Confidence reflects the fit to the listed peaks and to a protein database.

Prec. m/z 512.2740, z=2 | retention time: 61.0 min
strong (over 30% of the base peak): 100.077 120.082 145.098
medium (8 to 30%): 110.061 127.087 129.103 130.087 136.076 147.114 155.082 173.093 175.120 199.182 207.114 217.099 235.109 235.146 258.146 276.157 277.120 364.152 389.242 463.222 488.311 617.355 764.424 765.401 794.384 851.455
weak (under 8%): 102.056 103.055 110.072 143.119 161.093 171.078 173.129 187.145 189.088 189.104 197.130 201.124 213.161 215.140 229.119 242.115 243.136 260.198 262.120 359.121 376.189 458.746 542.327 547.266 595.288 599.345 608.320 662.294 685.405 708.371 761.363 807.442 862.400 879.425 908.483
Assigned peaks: 147.11 is y1 +K | 276.16 is y2 +E | 389.24 is y3 +L | 488.31 is y4 +V | 617.36 is y5 +E | 764.42 is y6 +F | 851.46 is y7 +S | 173.09 is b2 +AT | 129.10 is y1-H2O | 130.09 is y1-NH3 | 258.15 is y2-H2O | 599.35 is y5-H2O | 155.08 is b2-H2O | 242.12 is b3-H2O | 145.10 is a2 | 161.09 is internal TS-CO | 171.08 is internal TS-H2O | 189.09 is internal TS | 201.12 is internal EV-CO | 207.11 is internal SF-CO | 213.16 is internal VL | 215.14 is internal LE-CO | 217.10 is internal SF-H2O | 229.12 is internal EV | 235.11 is internal SF | 243.14 is internal LE | 277.12 is internal FE | 364.15 is internal SFE | 376.19 is internal FEV | 463.22 is internal SFEV | 102.06 is immonium E | 120.08 is immonium F
Peptide candidates:
#1 ATSFEVLEK, probability 0.99
Mods: none
Theoretical neutral mass: 1022.5284 Da
Matched intensity: 67%
Backbone bonds with an ion: 7 of 8
From protein: Protein channel (TOM70, Q59LZ5)
Position in protein: 213-221
Precursor neutral mass: 1022.533 Da
Order not fixed by the main ion series: A1-T2

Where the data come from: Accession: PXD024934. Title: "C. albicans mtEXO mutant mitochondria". The sample analysed here came from Candida albicans. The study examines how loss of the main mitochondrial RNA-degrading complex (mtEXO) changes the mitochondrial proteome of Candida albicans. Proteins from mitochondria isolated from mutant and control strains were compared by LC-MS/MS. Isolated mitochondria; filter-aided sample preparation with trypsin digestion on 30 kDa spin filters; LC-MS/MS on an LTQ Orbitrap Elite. The sample: material: isolated mitochondria; extract: FASP trypsin digest. The proteins had been digested by trypsin. How were the spectra acquired? On LTQ Orbitrap Elite, using HCD.